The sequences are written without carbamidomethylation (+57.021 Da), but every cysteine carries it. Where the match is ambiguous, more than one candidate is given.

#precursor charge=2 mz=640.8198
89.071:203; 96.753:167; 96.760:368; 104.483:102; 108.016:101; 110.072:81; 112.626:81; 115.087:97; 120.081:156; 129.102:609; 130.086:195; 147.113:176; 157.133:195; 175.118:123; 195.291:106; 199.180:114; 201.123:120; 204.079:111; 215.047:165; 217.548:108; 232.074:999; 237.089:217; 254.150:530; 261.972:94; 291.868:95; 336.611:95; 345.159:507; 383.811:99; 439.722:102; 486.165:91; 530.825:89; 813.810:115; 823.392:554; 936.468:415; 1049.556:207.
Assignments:
147.113  y1
823.392  y7
936.468  y8
1049.556  y9
232.074  b2
345.159  b3
129.102  y1-H2O
130.086  y1-NH3
204.079  a2
201.123  LS internal
ID: ACLLSQCTSLK
Match probability: 90%
Theoretical neutral mass: 1279.6264 Da; Share of listed intensity explained: 51%; Cleavages seen: 4 of 10; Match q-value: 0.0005

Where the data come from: Biological source: Trichoplax sp. H2. The peptides result from digestion with trypsin. MS/MS on Q Exactive, fragmentation by HCD.